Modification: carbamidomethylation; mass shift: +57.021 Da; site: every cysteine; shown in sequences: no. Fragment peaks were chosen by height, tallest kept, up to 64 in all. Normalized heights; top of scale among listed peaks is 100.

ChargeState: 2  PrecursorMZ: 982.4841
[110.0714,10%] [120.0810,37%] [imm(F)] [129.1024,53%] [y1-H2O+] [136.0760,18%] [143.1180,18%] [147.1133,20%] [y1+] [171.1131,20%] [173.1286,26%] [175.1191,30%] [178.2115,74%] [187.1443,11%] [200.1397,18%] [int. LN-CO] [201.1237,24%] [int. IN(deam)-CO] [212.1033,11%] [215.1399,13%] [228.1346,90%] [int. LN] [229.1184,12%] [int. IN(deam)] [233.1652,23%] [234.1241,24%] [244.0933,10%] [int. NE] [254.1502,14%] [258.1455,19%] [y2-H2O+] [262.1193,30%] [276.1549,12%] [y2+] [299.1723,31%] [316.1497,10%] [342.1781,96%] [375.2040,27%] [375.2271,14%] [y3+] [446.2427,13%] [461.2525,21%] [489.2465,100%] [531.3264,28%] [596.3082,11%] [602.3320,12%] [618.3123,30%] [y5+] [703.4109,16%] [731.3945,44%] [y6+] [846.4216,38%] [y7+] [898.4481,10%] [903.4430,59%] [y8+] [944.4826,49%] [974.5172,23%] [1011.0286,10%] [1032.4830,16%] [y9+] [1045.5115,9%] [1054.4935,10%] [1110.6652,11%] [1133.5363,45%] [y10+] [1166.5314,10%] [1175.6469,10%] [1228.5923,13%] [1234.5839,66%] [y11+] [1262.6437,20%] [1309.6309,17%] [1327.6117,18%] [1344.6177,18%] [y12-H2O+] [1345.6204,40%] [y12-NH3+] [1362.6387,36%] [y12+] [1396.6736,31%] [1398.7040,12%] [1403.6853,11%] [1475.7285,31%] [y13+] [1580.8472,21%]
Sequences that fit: {"(ac)-AIN(deam)FIQTTEGN(deam)LNEVEK": 0.99}
Modifications: acetylation on the N-terminus, deamidation on N3 and deamidation on N11; Formula: C85H134N20O33; Precursor mass error: +5.8 ppm; Share of listed intensity explained: 43%; Stretches of unproven order: A1-F4, N13-E14

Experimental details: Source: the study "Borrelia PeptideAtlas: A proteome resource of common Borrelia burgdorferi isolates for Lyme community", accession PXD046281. The analysed material came from Borreliella burgdorferi. Sample conditions: run type: fraction series; strain: B31-5A4; extract: total proteome, high pH reversed-phase fractionation; fraction: fraction 10.